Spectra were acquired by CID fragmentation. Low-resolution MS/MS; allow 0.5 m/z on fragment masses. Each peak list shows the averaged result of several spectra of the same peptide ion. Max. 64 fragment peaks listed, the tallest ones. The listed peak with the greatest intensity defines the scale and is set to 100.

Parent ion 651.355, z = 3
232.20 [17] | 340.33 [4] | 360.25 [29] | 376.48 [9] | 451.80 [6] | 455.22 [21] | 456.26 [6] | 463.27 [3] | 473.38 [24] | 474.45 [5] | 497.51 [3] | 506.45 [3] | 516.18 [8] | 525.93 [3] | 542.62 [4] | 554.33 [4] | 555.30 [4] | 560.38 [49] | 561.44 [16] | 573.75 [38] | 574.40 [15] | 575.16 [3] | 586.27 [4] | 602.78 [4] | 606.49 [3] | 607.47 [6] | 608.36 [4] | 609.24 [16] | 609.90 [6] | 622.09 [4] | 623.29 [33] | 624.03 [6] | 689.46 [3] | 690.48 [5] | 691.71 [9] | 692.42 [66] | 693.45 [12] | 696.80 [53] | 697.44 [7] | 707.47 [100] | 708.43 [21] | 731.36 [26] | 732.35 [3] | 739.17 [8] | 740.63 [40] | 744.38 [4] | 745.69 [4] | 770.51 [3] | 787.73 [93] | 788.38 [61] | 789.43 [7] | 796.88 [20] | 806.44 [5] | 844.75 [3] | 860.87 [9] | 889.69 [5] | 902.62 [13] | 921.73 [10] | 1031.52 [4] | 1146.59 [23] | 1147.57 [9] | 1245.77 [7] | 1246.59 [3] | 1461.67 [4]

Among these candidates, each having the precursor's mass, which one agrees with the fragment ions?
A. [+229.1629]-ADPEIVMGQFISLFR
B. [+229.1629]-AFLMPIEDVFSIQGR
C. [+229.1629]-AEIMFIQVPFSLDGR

Answer: B

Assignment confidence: almost certain
Peak identities:
m/z 707.47: y6
m/z 692.42: b4
m/z 696.80: b10++ or y12++
m/z 560.38: y5
m/z 740.63: b11++
m/z 573.75: b8++
m/z 623.29: b9++
m/z 360.25: y3
m/z 731.36: b11-H2O++
m/z 473.38: y4
m/z 1146.59: b8 or y10-NH3
m/z 708.43: y6 iso1
m/z 796.88: b12++
m/z 232.20: y2
m/z 902.62: b6
m/z 693.45: b4 iso1
m/z 921.73: y8
m/z 860.87: b13++
m/z 516.18: b7++
m/z 1245.77: b9
m/z 690.48: y6-NH3
m/z 806.44: y7
m/z 889.69: b14++
m/z 474.45: y4 iso1
m/z 1031.52: b7
m/z 622.09: y11-H2O++
m/z 525.93: y9++
m/z 1246.59: b9 iso1
m/z 689.46: y6-H2O